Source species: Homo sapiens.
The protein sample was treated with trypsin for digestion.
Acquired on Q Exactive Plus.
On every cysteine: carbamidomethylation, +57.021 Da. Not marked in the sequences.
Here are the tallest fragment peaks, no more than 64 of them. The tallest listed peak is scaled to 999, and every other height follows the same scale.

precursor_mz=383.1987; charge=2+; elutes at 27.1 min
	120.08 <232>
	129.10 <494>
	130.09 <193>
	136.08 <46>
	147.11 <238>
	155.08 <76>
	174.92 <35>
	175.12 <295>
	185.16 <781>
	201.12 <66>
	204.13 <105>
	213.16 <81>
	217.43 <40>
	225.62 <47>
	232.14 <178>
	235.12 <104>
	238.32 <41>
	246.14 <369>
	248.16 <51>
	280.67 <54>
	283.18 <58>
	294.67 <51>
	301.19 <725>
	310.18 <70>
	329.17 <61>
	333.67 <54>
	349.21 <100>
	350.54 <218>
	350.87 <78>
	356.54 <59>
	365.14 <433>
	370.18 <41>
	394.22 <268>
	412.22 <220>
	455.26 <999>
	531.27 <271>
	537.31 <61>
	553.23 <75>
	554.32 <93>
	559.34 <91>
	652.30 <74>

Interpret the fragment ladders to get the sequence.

The precursor ion (m/z 383.1987, charge 2+) has a neutral mass of 764.383 Da.

y ions: C-terminus first, starting mass water plus a proton (19.018):
y1 147.11: +128.09 = K
y2 204.13: +57.02 = G
y3 301.19: +97.06 = P
y ion 553.23: +252.04 = a gap, left open
y ion 652.30: +99.07 = V
The last y ion falls 113.09 short of MH+, which corresponds to L/I

Result: LV<gap 252.04>PGK, incomplete where a mass is shown. Read L as L or I.

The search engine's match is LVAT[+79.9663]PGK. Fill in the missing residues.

Gap 252.04 -> AT[+79.9663] (252.051)
Peptide mass: 764.383 Da (calculated).

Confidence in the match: 99%
What each peak is:
147.11 y1
204.13 y2
301.19 y3
553.23 y5
652.30 y6
213.16 b2
129.10 y1-H2O
130.09 y1-NH3
283.18 y3-H2O
455.26 y5-H3PO4
554.32 y6-H3PO4
185.16 a2
155.08 internal PG